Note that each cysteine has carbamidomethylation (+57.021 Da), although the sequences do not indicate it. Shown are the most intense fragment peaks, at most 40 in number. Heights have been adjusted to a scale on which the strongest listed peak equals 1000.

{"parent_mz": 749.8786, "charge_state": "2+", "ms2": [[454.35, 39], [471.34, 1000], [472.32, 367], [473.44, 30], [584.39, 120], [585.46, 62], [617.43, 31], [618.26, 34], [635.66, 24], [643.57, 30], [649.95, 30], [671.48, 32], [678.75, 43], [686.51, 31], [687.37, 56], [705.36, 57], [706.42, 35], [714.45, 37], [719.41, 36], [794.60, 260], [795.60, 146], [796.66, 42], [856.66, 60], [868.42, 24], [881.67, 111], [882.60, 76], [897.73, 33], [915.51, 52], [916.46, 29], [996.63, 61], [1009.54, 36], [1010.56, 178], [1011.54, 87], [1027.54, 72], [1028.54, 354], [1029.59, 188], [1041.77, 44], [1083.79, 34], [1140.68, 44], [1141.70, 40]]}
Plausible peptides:
1. AASQ[Deamidated]GSDSPLLPAQR 0.98
PTMs: deamidation on Q4 | Molecular formula: C62H103N19O24 | Calculated monoisotopic mass: 1497.7423 Da | Mass error: +0.2 ppm | Bond coverage: 8 of 14 | From protein: SH3 and PX domain-containing protein 2A (SH3PXD2A, Q5TCZ1) | Organism: Homo sapiens | Neutral mass: 1497.743 Da
Explained peaks: 471.34 = y4; 584.39 = y5; 794.60 = y7; 881.67 = y8; 996.63 = y9; 1083.79 = y10; 1140.68 = y11; 714.45 = y14++; 618.26 = b7; 705.36 = b8; 915.51 = b10; 1028.54 = b11; 454.35 = y4-NH3; 687.37 = b8-H2O; 1010.56 = b11-H2O; 472.32 = y4 isotope; 706.42 = b8 isotope; 795.60 = y7 isotope; 882.60 = y8 isotope; 916.46 = b10 isotope; 1029.59 = b11 isotope; 1141.70 = y11 isotope

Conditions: Sample origin: Homo sapiens. Peptides were produced with trypsin as the protease. Measured on LTQ Orbitrap Velos. MS2 resolution: low (0.5 m/z tolerance).